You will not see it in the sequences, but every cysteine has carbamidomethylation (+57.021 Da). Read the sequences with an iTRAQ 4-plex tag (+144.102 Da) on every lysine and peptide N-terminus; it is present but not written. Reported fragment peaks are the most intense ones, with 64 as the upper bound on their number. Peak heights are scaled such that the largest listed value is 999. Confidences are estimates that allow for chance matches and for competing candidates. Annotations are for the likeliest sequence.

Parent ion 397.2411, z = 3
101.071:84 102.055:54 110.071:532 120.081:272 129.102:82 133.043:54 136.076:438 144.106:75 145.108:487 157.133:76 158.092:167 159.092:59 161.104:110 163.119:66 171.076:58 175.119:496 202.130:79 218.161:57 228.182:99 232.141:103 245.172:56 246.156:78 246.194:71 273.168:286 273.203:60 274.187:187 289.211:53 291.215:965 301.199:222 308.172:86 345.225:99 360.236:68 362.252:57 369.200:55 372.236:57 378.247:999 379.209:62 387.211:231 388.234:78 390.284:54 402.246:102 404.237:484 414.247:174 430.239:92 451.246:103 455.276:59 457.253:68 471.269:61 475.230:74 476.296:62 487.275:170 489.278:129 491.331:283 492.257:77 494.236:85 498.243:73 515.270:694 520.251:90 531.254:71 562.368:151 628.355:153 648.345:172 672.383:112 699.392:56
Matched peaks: 291.215 y1; 378.247 y2; 491.331 y3; 562.368 y4; 273.168 b1; 387.211 b2; 515.270 b3; 628.355 b4; 699.392 b5; 273.203 y1-H2O; 274.187 y1-NH3; 360.236 y2-H2O; 369.200 b2-H2O; 498.243 b3-NH3; 245.172 a1; 487.275 a3; 101.071 Q immonium; 145.108 tag ion
Matches:
1) QNQLALSK: 0.99
Mods: only the fixed ones
Monoisotopic mass: 1188.7070 Da
Intensity explained: 47%
Backbone bonds with an ion: 7 of 7
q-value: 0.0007
Organism: Mus musculus
Neutral mass: 1188.701 Da
Order taken from the database: none

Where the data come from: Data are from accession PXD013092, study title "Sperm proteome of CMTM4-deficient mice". Taxonomy: Mus musculus. The sample: material: sperm; itraq mix: Cmtm4 knockout and wild type. Protease: trypsin. Mass spectrometer: Q Exactive.